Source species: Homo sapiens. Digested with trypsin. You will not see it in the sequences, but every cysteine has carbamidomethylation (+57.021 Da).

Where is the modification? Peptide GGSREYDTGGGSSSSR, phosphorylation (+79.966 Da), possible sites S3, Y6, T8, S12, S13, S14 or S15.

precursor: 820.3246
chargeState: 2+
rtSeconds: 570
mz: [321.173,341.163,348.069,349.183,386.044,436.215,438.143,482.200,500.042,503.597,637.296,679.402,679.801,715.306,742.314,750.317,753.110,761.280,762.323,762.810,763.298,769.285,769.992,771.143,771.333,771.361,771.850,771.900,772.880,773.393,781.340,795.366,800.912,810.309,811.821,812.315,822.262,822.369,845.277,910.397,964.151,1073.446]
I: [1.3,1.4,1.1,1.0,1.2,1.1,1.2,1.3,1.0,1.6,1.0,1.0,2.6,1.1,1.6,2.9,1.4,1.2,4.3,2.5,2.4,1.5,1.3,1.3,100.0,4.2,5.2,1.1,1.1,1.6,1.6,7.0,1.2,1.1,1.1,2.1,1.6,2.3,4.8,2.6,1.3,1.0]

S3, not Y6, is consistent with b4 at 438.143, y13²⁺ at 679.801 and y11 at 1073.446. Localization to S3 is in line with y13²⁺ at 679.801, y9 at 795.366 and b7 at 845.277; localization to T8 is not. Checked against y13²⁺ at 679.801, y9 at 795.366 and b7 at 845.277: S3 fits, no fit for S12. The site is S3, and the peptide is written GGS(ph)REYDTGGGSSSSR.

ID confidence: 95%
Marked peaks:
  349.183 y3
  436.215 y4
  438.143 b4
  637.296 y7
  679.801 y13²⁺
  763.298 y14²⁺
  771.333 prec-H3PO4²⁺
  795.366 y9
  811.821 prec-NH3²⁺
  845.277 b7
  910.397 y10
  1073.446 y11